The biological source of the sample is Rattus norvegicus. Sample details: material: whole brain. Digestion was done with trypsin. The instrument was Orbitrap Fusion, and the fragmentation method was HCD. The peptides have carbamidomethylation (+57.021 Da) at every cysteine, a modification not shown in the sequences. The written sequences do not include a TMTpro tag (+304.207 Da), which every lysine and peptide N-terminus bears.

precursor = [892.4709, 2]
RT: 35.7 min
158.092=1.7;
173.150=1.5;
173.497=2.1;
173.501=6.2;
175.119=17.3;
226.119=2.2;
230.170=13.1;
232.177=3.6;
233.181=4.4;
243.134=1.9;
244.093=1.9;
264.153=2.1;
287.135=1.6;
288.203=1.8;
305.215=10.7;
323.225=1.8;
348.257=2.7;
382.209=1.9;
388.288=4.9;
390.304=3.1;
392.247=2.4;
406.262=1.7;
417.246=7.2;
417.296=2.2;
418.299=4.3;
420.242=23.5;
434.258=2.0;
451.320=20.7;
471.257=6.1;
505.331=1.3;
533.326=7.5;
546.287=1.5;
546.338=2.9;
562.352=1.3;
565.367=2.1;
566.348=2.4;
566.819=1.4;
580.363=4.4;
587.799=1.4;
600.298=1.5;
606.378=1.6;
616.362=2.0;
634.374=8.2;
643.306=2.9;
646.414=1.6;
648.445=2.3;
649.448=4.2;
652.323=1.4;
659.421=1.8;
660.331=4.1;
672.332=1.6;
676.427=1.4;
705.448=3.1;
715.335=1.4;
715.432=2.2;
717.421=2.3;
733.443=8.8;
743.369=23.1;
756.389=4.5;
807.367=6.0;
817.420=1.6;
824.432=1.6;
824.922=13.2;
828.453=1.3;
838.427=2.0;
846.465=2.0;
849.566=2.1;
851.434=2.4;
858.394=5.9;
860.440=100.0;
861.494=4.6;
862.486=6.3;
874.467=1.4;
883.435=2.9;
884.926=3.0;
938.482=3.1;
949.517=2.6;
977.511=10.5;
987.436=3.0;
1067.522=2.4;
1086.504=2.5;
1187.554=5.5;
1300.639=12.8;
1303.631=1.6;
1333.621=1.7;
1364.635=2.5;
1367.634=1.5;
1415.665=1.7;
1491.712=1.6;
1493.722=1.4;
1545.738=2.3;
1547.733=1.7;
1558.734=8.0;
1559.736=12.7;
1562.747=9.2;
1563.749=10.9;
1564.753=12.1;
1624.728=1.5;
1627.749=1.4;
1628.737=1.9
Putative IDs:
#1 LFEEDEHEK, probability 90%
PTMs: only the fixed ones
Monoisotopic mass: 1782.9285 Da
Precursor mass error: -0.7 ppm
Intensity explained: 11%
Bonds covered: 6 of 8
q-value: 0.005
Neutral mass: 1782.927 Da
Labelled peaks:
* 451.32 = y1
* 580.36 = y2
* 717.42 = y3
* 846.47 = y4
* 418.30 = b1
* 565.37 = b2
* 938.48 = b5
* 1067.52 = b6
* 1333.62 = b8
* 562.35 = y2-H2O
* 828.45 = y4-H2O
* 390.30 = a1
* 305.22 = cleaved tag
Apparently also in the isolation window: DITVEDM(ox)NELER, charge 2, m/z 892.44; its peaks: y1 175.12, y3 417.25, b2 533.33, y4 546.29, b3 634.37, y5 660.33, b4 733.44, y6 807.37, b5 862.49, b6 977.51, y11 1364.64, b9 1367.63